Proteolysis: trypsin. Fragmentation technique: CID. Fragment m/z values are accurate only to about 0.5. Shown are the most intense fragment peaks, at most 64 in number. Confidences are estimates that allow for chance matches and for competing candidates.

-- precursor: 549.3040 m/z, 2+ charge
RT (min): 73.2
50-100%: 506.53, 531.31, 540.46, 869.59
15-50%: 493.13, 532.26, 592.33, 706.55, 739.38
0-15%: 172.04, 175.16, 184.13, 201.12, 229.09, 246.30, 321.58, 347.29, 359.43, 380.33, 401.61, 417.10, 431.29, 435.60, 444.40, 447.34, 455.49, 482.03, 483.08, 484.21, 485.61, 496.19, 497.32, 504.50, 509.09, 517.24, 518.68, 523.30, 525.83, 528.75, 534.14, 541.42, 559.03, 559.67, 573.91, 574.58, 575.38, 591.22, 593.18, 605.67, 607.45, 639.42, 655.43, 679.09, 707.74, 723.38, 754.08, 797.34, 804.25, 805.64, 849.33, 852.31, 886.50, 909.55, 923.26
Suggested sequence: DLYTVFIAR
Match confidence: 0.99
Modified residues: none
Theoretical neutral mass: 1096.5917 Da
Error: +1.6 ppm
Bonds covered: 7 of 8
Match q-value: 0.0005
Source protein: site-specific DNA-methyltransferase (adenine-specific) (SAMN02745229_01200, A0A1M5WZ14)
Measured neutral mass: 1096.593 Da
Ions assigned: 175.16 -> y1, 201.12 -> a2, 229.09 -> b2, 246.30 -> y2, 359.43 -> y3, 435.60 -> y7++, 483.08 -> y8-H2O++, 493.13 -> b4, 506.53 -> y4, 540.46 -> precursor-H2O++, 592.33 -> b5, 593.18 -> b5 M+1, 605.67 -> y5, 706.55 -> y6, 707.74 -> y6 M+1, 739.38 -> b6, 869.59 -> y7